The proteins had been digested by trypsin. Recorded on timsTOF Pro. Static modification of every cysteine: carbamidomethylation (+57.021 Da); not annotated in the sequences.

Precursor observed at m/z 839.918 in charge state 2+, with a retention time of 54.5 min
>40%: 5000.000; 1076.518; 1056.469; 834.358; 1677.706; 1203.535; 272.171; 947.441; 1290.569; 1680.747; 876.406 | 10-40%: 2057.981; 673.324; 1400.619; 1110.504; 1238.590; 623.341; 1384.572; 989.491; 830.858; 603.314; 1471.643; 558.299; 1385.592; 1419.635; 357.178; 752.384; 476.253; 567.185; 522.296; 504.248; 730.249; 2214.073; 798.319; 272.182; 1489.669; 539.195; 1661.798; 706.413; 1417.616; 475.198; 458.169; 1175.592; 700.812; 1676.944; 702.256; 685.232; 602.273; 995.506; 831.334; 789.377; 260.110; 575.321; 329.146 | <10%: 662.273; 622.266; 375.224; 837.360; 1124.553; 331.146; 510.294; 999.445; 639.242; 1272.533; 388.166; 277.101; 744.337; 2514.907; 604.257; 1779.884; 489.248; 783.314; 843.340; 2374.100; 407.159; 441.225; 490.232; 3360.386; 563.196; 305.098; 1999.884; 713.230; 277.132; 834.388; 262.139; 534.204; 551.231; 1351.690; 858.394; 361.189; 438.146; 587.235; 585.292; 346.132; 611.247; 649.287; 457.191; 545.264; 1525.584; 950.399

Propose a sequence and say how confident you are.
LDQFVSISDNDGQIK [firm, 99%]

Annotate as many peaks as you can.
b3	357.178
a4	476.253
b4	504.248
a5	575.321
b5	603.314
b6-17	673.324
y7	789.377
y8-18	858.394
y8	876.406
y9	989.491
y10	1076.518
y11	1175.592
b13	1419.635
Apparently also in the isolation window: GMAQSFGCSETFLDK/2 at m/z 839.37, with y2 262.139, y3 375.224, b4 388.166, b5 475.198, y4 522.296, b6 622.266, y5 623.341, y6 752.384, y8 999.445, y9 1056.469, y10 1203.535, y11 1290.569, y13 1489.669